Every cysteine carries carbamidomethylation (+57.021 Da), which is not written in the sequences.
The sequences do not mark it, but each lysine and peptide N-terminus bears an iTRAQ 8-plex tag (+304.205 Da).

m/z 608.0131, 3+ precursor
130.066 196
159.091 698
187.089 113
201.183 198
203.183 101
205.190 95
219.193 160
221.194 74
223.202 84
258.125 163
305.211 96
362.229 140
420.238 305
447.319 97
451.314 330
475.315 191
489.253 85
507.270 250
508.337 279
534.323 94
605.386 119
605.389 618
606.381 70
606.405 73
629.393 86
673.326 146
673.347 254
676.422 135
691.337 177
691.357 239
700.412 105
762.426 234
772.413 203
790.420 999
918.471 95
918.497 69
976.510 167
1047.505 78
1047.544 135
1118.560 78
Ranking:
  DSPSVWAAVPGK (99%)
Precursor mass error: -3.9 ppm
Matched intensity: 63%
Backbone bonds with an ion: 10 of 11
Source protein: Profilin (PFN1, A0ABI7ZTY4)
Protein positions: 68-79
Organism: Felis catus
Neutral mass: 1821.017 Da
Order taken from the database: P3-S4
Labelled peaks:
* 159.09 = Imm-W
* 305.21 = tag ion
* 420.24 = b1
* 451.31 = y1
* 489.25 = b2-H2O
* 507.27 = b2
* 508.34 = y2
* 605.39 = y3
* 673.35 = b4-H2O
* 691.36 = b4
* 762.43 = a5
* 772.41 = b5-H2O
* 790.42 = b5
* 976.51 = b6
* 1047.54 = b7
* 1118.56 = b8

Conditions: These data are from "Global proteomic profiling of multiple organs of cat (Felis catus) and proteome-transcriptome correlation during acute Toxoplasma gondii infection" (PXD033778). This one is from Felis catus. The proteins underwent trypsin digestion. Data were collected on TripleTOF 5600.